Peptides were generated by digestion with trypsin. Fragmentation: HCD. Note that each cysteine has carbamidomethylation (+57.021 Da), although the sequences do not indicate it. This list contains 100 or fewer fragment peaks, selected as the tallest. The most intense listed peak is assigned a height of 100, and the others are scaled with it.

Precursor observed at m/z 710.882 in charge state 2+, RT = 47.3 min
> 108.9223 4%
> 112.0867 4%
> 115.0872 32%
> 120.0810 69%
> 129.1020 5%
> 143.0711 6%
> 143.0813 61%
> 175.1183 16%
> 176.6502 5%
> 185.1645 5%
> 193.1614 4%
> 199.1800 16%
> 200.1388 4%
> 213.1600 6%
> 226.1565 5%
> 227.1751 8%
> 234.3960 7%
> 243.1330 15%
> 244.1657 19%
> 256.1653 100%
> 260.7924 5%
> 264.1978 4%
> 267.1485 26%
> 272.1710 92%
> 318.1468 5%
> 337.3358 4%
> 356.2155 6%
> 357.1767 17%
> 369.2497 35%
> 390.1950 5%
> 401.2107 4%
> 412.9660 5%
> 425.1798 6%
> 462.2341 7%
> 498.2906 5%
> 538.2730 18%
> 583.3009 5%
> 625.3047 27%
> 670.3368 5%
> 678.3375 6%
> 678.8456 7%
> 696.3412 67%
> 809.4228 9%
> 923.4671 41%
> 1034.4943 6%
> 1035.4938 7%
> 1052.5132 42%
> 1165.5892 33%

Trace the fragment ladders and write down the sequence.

The precursor m/z of 710.882 at charge 2+ translates to a neutral mass of 1419.749 Da.

The y series is read from the C-terminus and starts from water plus a proton (19.018):
y1 175.1183: +156.1005 = R
y2 272.1710: +97.0527 = P
y3 401.2107: +129.0397 = E
y4 538.2730: +137.0623 = H
y5 625.3047: +87.0317 = S
y6 696.3412: +71.0365 = A
y7 809.4228: +113.0816 = L/I
y8 923.4671: +114.0443 = N
y9 1052.5132: +129.0461 = E
y10 1165.5892: +113.0760 = L/I
From the last y ion up to MH+: 255.17 = possibly R + V

b series, read from the N-terminus, beginning at a proton (1.007):
b 143.0813: +142.0740 = maybe A + A
b 256.1653: +113.0840 = L/I
b 369.2497: +113.0844 = L/I
b 498.2906: +129.0409 = E

These steps get as far as {142.0740}LLENLASHEPR, leaving the gaps open. L is written for L/I.

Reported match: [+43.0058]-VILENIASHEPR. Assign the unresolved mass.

[+43.0058]-V weighs 142.074, for the gap of 142.0740.
The peptide's calculated mass is 1419.747 Da.

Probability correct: 0.99
Ion assignments: y1 (175.1183); y2 (272.1710); y3 (401.2107); y4 (538.2730); y5 (625.3047); y6 (696.3412); y7 (809.4228); y8 (923.4671); y8++ (462.2341); y9 (1052.5132); y10 (1165.5892); y10++ (583.3009); b1 (143.0813); b2 (256.1653); b3 (369.2497); b4 (498.2906); y6-H2O (678.3375); y9-H2O (1034.4943); a1 (115.0872); int IL-CO (199.1800); int IL (227.1751); int LE (243.1330); int ILE (356.2155); int LEN (357.1767); int ASHE (425.1798); Imm-R-NH3 (112.0867); y9-H2O iso1 (1035.4938)